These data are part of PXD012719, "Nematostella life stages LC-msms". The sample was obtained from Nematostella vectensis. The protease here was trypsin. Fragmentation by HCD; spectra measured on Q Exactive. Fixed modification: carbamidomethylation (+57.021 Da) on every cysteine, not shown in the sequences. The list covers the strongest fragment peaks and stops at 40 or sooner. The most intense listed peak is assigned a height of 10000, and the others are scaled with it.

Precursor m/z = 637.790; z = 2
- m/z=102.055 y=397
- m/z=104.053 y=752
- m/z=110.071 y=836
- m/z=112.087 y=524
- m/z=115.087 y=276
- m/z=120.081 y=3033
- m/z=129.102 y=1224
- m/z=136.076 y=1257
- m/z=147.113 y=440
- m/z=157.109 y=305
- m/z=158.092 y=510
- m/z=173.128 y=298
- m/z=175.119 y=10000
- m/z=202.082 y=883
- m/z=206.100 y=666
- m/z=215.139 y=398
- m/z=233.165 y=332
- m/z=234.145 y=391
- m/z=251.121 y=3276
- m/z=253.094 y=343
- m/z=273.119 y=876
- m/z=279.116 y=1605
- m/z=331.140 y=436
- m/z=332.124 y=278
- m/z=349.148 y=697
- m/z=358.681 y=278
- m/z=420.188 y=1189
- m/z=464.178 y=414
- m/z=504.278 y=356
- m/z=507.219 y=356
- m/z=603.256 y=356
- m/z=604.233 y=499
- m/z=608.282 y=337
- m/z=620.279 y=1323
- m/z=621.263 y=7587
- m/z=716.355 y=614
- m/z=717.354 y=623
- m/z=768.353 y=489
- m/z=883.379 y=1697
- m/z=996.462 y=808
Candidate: MFIN[+0.9840]GQFSDSK (fairly high)
Bonds covered: 5 of 10
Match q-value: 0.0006
Organism: Nematostella vectensis
Labelled peaks: y1 (147.113), y2 (234.145), y7 (768.353), y8 (883.379), y9 (996.462), b2 (279.116), y1-18 (129.102), a2 (251.121), internal GQFS (420.188), Imm-M (104.053), Imm-F (120.081)